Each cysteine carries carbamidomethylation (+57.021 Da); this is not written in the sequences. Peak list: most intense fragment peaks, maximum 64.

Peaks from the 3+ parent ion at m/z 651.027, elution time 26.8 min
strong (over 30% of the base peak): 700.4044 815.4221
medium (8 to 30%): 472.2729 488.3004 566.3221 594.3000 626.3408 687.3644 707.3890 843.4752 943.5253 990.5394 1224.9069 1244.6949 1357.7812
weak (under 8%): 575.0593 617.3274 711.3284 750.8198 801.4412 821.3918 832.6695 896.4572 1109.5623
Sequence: HQSQIITSLKDPDISIR
Chance of being right: 90%
Monoisotopic mass: 1950.0534 Da
Share of listed intensity explained: 71%
Observed mass: 1950.059 Da
Order not shown by the fragments: H1-Q2, S3-I5, T7-L9, P12-R17
Peaks accounted for: 472.27 y8 2+ | 594.30 b5 | 617.33 b11-H2O 2+ | 626.34 b11 2+ | 700.40 y6 | 707.39 b6 | 815.42 y7 | 843.48 y15 2+ | 943.53 y8 | 990.54 b9-H2O | 1244.69 y11 | 1357.78 y12

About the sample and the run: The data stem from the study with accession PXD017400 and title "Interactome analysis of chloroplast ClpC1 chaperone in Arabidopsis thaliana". Sample source (organism): Arabidopsis thaliana. In vivo substrate trapping of the chloroplast chaperone CLPC1 in Arabidopsis thaliana. Rosette leaf extracts from plants expressing STREPII-tagged CLPC1 wild type or a Walker B trap mutant were affinity purified and analysed by gel-slice LC-MS/MS to find enriched interactors. Sample details: material: rosette leaf, StrepTactin affinity eluate. Enzyme used for proteolysis: trypsin. Mass spectrometer used: Q Exactive.